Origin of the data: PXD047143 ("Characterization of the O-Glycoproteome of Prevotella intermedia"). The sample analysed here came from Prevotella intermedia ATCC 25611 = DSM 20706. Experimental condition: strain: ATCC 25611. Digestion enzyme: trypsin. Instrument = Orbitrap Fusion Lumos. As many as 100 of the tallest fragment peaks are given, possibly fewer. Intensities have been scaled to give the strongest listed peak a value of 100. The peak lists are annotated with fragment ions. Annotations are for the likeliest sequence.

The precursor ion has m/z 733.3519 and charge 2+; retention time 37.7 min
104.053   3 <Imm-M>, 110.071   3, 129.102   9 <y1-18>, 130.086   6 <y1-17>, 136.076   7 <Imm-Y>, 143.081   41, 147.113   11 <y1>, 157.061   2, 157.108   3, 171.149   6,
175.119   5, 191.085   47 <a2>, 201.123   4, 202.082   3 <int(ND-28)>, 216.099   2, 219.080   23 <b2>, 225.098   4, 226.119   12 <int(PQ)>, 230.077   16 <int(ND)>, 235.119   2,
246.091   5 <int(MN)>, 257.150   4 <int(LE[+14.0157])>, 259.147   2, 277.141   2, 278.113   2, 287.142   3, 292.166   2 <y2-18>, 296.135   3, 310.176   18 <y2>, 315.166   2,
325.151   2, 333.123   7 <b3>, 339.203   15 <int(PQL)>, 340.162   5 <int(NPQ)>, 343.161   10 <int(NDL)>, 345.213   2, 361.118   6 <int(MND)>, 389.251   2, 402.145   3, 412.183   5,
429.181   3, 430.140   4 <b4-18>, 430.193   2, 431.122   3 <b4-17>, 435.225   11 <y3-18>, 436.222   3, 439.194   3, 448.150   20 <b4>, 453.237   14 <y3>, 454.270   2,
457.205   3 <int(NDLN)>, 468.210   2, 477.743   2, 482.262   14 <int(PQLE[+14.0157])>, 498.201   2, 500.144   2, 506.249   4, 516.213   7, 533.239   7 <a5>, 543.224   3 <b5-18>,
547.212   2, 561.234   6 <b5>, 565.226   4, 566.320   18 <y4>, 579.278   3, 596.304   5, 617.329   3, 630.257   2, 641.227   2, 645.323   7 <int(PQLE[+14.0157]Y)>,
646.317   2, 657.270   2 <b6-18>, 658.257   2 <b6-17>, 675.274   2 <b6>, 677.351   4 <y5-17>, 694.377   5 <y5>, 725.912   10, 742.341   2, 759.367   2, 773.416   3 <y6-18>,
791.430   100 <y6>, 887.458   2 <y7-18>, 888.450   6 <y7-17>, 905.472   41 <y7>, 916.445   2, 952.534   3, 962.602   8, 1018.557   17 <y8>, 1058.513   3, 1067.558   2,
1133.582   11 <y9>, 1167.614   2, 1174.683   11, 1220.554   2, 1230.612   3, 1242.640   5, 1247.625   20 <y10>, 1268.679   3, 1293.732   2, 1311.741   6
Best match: SMNDLNPQLE[+14.0157]YK [90%]
Mods: methylation on E10
Molecular formula: C63H100N16O22S
Theoretical neutral mass: 1464.6919 Da
Precursor error: -1.8 ppm
Bond coverage: 10 of 11
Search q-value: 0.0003
Measured neutral mass: 1464.689 Da